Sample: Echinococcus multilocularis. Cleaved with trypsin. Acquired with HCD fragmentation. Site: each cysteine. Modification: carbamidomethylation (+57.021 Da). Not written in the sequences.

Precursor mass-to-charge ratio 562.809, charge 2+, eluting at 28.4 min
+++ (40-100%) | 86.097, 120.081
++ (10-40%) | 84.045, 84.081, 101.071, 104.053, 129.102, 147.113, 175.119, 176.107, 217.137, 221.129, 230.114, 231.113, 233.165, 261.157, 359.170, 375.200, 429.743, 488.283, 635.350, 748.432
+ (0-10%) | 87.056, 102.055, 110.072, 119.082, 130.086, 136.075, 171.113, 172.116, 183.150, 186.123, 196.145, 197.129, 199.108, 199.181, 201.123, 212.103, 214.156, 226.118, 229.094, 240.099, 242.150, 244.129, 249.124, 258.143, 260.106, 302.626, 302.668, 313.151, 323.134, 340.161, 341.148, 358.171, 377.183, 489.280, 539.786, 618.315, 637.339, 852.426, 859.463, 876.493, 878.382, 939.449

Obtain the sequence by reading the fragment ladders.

For the precursor at m/z 562.809 in charge state 2+, the neutral mass is 1123.603 Da.

The y-ion series, read from the C-terminus, with a start of 19.018 (water plus a proton):
y1 147.113: +128.095 = K
y2 261.157: +114.044 = N
y3 375.200: +114.043 = N
y4 488.283: +113.083 = L/I
y5 635.350: +147.067 = F
y6 748.432: +113.082 = L/I
y7 876.493: +128.061 = Q
From the final y ion to the whole peptide (MH+): 248.12 = possibly F + T (order not shown)

b series (read from the N-terminus; start 1.007, a proton):
b2 249.124: +248.117 = possibly F + T (order not shown)
b3 377.183: +128.059 = Q
b5 637.339: +260.156 = possibly F + L/I (order not shown)

Partial sequence: {248.117}QLFLNNK. L = Leu or Ile.

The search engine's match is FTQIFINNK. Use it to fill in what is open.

248.117 Da is FT, whose residues add up to 248.116.
Peptide mass: 1123.603 Da (calculated).

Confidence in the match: almost certain, 99%
Peak annotations: 147.113 [y1] | 261.157 [y2] | 375.200 [y3] | 488.283 [y4] | 635.350 [y5] | 748.432 [y6] | 876.493 [y7] | 489.280 [y8++] | 249.124 [b2] | 377.183 [b3] | 637.339 [b5] | 129.102 [y1-H2O] | 130.086 [y1-NH3] | 244.129 [y2-NH3] | 358.171 [y3-NH3] | 618.315 [y5-NH3] | 859.463 [y7-NH3] | 231.113 [b2-H2O] | 359.170 [b3-H2O] | 221.129 [a2] | 212.103 [internal TQ-H2O] | 214.156 [internal QI-CO] | 229.094 [internal NN] | 230.114 [internal TQ] | 242.150 [internal QI] | 84.045 [immonium Q-NH3] | 84.081 [immonium K-NH3] | 86.097 [immonium L/I] | 87.056 [immonium N] | 101.071 [immonium Q] | 120.081 [immonium F]